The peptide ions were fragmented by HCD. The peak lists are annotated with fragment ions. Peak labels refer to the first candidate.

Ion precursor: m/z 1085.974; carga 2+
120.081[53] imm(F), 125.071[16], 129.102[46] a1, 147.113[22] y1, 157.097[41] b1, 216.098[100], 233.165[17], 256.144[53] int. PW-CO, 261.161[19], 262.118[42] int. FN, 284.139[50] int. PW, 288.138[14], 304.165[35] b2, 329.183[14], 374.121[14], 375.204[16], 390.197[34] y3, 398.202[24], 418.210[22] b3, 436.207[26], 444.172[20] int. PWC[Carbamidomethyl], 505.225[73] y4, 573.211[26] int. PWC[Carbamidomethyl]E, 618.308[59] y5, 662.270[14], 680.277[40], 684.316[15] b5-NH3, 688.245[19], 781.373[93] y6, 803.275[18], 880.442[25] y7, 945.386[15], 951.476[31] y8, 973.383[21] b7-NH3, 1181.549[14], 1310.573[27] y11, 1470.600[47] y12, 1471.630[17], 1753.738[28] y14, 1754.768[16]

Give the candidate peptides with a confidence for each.
[Carbamyl]-LFNPWC[Carbamidomethyl]EDDAVYLDNEK [confident]

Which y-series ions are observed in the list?
y1, y3, y4, y5, y6, y7, y8, y11, y12 and y14.

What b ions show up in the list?
b1, b2 and b3.

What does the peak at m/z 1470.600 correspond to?
The signal at m/z 1470.600 is annotated y12: the last 12 residues (CEDDAVYLDNEK), charge 1+.